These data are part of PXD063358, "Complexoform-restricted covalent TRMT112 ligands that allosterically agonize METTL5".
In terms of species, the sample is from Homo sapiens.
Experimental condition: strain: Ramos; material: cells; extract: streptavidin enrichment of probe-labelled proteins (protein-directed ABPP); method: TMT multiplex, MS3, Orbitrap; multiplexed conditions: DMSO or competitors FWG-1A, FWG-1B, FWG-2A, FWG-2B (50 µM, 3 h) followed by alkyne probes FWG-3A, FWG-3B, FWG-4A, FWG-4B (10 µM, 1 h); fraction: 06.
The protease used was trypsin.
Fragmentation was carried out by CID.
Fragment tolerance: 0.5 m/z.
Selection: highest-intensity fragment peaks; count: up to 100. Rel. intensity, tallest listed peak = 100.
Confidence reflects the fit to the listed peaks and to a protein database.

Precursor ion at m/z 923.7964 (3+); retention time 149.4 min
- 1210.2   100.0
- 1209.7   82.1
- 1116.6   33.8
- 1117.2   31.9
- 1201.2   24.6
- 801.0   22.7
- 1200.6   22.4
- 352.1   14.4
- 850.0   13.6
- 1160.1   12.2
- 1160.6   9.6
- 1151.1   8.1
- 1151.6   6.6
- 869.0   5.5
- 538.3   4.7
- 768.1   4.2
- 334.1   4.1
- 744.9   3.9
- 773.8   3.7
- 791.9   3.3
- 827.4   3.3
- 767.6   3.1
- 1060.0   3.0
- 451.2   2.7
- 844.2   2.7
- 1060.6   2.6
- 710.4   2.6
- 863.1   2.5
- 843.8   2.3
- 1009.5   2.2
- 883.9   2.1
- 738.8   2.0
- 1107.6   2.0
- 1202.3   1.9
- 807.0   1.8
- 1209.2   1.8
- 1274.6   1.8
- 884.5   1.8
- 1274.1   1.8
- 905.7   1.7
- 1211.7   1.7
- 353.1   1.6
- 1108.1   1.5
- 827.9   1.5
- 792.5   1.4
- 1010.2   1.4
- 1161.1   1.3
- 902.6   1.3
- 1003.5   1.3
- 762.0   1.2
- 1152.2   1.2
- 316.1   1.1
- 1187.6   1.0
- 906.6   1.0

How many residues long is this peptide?
The peptide has 22 residues.

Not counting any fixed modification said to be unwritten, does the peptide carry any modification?
Yes: a TMTpro tag on the N-terminus.

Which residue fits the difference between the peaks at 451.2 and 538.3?
Observed 87.1, residue mass 87.0, matched to serine (S).

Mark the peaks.
352.1: y3 +EGF | 451.2: y4 +V | 538.3: y5 +S | 1116.6: y10 | 1187.6: y11 +A | 710.4: b10++ | 791.9: b11++ +Y | 827.4: b12++ +A | 883.9: b13++ +L | 1009.5: b15++ +NH | 1060.0: b16++ +T | 1160.1: b18++ +LS | 1209.7: b19++ +V | 334.1: y3-H2O | 1151.1: b18-H2O++ | 1200.6: b19-H2O++ | 353.1: y3 iso1

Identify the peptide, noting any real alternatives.
[TMTpro]-LLLEEEDSDAYALNHTLSVEGF
P(correct): 99%

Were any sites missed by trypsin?
Missed sites: 0.